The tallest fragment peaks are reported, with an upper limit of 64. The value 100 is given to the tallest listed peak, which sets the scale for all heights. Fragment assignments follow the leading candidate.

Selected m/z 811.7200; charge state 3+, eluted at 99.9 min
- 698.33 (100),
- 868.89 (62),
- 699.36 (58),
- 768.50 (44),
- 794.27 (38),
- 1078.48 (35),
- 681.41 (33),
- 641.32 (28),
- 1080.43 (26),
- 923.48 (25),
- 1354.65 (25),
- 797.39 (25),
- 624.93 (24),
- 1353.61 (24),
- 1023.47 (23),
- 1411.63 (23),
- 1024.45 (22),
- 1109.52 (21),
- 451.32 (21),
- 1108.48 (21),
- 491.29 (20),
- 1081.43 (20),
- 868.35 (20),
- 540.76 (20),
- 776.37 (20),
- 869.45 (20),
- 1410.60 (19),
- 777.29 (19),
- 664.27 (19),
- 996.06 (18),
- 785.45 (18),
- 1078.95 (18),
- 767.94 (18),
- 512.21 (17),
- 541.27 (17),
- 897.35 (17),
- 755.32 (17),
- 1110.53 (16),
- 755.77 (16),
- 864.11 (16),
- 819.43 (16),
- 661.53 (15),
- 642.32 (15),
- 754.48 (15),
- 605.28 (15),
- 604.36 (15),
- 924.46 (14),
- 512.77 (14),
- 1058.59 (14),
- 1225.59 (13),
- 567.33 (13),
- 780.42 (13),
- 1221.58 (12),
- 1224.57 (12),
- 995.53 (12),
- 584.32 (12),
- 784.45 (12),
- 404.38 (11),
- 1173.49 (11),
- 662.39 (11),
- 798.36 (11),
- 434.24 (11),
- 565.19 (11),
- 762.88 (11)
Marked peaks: b1 491.29, y10 2+ 512.21, y11 2+ 540.76, y5 584.32, b2 604.36, y12 2+ 605.28, y6 641.32, y6 isotope 642.32, b3 661.53, y7 698.33, y7 isotope 699.36, b10 2+ 754.48, y14 2+ 755.77, y8 797.39, y8 isotope 798.36, b12 2+ 868.89, b5 923.48, b5 isotope 924.46, y10 1023.47, b17 2+ 1078.48, y11 1080.43, y11 isotope 1081.43, b6 1109.52, b6 isotope 1110.53, b7 1224.57, b8 1353.61, b8 isotope 1354.65, b9 1410.60
Best candidate: (+304.21)-WLGFDWDEGPEVGGPHAPY, high, 99%
Formula: C109[13C]7H154N24[15N]2O32
Calculated monoisotopic mass: 2432.1398 Da
From protein: Glutamate--tRNA ligase (gltX, A0A291QH24)
Position in protein: 67-85
Taxon: Streptomyces formicae
Neutral mass: 2432.138 Da
Specificity: one end was not made by the enzyme

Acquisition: Sample source (organism): Streptomyces formicae. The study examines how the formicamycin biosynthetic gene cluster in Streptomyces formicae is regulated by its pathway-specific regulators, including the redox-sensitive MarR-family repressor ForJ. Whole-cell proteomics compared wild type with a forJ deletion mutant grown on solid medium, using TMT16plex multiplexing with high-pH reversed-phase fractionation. The sample: material: whole-cell biomass; medium: SFM agar; time: 5 days growth. Protease for the digest: trypsin. Fragment spectra were generated by CID and measured on Orbitrap Eclipse. Low-resolution MS/MS; allow 0.5 m/z on fragment masses.